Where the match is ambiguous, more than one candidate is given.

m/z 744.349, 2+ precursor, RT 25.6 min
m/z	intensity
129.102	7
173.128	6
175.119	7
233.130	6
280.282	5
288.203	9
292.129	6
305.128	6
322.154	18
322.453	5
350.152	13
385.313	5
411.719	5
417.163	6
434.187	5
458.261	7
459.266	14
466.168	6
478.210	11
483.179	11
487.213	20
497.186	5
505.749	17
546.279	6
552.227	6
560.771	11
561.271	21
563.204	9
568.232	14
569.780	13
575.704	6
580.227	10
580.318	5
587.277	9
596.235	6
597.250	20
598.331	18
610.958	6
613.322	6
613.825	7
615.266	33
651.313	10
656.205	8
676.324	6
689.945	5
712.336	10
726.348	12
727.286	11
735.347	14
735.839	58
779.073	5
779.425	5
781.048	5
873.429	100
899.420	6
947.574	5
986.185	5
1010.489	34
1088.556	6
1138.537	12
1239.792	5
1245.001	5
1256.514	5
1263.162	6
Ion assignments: 175.119 is y1+, 288.203 is y2+, 546.279 is y4+, 873.429 is y7+, 1010.489 is y8+, 505.749 is y8++, 1138.537 is y9+, 569.780 is y9++, 651.313 is y10++, 350.152 is b2+, 478.210 is b3+, 615.266 is b4+, 560.771 is y9-H2O++, 561.271 is y9-NH3++, 597.250 is b4-H2O+, 322.154 is a2+, 735.347 is p-H2O++, 735.839 is p-NH3++, 292.129 is internal-YQ
Peptide call: WYQHPTEEELR
Confidence: 99%
Modified residues: none
Calculated mass: 1486.6841 Da
Matched intensity: 55%
Bonds covered: 7 of 10

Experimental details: These are HCD spectra. These are synthetic peptides, not a digest.